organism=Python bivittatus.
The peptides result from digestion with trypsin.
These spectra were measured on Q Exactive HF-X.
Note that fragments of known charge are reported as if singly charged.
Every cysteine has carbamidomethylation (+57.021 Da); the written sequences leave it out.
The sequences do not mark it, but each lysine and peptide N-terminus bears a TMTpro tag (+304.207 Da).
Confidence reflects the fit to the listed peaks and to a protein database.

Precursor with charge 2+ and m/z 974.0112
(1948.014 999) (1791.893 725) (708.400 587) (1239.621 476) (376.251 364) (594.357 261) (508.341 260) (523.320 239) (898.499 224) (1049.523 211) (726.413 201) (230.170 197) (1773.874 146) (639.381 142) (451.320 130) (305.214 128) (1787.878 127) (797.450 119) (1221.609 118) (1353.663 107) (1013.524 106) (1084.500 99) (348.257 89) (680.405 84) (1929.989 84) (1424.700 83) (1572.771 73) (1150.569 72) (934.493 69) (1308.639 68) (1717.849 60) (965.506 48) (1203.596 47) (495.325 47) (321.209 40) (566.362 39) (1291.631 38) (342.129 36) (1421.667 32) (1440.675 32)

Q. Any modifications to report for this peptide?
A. No reportable modification.

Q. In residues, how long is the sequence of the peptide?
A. 13 residues in total.

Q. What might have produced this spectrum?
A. AFANPEDTASMGK
Confidence in the match: 0.99

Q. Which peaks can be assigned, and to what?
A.
305.21 → tag ion
342.13 → int. PED
348.26 → a1
376.25 → b1
451.32 → y1
495.33 → a2
508.34 → y2
523.32 → b2
566.36 → a3
594.36 → b3
639.38 → y3
680.41 → a4
708.40 → b4
726.41 → y4
797.45 → y5
898.50 → y6
934.49 → b6
965.51 → precursor-NH3²⁺
1013.52 → y7
1049.52 → b7
1150.57 → b8
1203.60 → b9-H2O
1221.61 → b9
1239.62 → y9
1308.64 → b10
1353.66 → y10
1421.67 → b11-H2O
1424.70 → y11

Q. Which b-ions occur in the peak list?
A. b1, b2, b3, b4, b6, b7, b8, b9 and b10.

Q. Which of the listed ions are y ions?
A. y1, y2, y3, y4, y5, y6, y7, y9, y10 and y11.

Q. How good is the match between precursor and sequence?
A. That is an error of +0.7 ppm, since the calculated m/z is 974.0105.

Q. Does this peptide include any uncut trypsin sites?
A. Missed cleavages: none.